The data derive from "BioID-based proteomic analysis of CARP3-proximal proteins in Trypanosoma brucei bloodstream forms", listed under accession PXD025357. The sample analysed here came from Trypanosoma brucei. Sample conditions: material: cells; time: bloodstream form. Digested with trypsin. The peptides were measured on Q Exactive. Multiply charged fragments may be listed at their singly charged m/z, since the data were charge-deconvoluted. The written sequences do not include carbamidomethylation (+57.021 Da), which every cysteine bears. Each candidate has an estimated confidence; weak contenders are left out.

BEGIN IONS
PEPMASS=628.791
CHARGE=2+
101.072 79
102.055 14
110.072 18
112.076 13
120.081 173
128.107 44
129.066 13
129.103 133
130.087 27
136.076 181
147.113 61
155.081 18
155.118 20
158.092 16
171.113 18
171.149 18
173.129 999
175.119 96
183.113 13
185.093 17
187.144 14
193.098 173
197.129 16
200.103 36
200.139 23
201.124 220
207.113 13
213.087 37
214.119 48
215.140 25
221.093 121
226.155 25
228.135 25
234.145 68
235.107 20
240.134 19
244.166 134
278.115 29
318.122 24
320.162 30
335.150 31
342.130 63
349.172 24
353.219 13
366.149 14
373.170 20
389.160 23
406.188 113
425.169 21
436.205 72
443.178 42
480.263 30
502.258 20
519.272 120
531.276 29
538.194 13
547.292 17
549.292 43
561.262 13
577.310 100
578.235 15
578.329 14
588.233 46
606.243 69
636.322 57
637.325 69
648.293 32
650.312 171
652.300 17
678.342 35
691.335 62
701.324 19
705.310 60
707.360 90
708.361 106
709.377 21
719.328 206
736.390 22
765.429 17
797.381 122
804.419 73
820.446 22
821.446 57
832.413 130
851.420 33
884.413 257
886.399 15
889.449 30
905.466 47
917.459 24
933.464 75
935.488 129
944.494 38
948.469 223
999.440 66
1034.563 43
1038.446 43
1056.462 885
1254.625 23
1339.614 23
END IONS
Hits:
1. TVGDSFMIACR	0.99
Calculated monoisotopic mass: 1255.5689 Da | Share of listed intensity explained: 47% | Cleavages seen: 9 of 10 | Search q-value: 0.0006 | Measured neutral mass: 1255.567 Da | Order taken from the database: T1-V2
Identified fragments: a2 = 173.129; y9 = 1056.462; y7 = 884.413; b2 = 201.124; immonium F = 120.081; y5 = 650.312; y6 = 797.381; y4 = 519.272; y3 = 406.188; y1 = 175.119; y8 = 999.440; y9-H2O = 1038.446; y2 = 335.150; y2-NH3 = 318.122; y3-NH3 = 389.160; internal-SF = 235.107; b4 = 373.170; b3-H2O = 240.134; y1-NH3 = 158.092; internal-SFM = 366.149; b2-H2O = 183.113; internal-SF-CO = 207.113